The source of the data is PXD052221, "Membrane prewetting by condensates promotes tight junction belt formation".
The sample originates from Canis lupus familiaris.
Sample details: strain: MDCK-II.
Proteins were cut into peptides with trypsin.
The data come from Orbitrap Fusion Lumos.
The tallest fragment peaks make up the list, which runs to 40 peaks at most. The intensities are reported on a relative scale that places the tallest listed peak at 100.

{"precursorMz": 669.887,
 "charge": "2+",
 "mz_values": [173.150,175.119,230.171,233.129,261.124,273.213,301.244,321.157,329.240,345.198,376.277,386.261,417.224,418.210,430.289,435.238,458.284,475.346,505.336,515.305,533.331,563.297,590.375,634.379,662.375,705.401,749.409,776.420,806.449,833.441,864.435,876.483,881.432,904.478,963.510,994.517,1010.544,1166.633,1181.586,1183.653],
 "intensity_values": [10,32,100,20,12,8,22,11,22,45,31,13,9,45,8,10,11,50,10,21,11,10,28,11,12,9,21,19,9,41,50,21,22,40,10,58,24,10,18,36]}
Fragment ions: 376.277 y1, 475.346 y2, 590.375 y3, 705.401 y4, 806.449 y5, 1010.544 y7, 329.240 b1, 386.261 b2, 533.331 b3, 634.379 b4, 749.409 b5, 864.435 b6, 963.510 b7, 301.244 a1, 505.336 a3, 230.171 whole tag
First choice: (tmt)-VGFTDDVK(tmt) (near certain)
Mods: a TMT 6/10/11-plex tag on the N-terminus and a TMT 6/10/11-plex tag on K8
Calculated mass: 1337.7597 Da
Backbone bonds with an ion: 7 of 7
Stretches of unproven order: none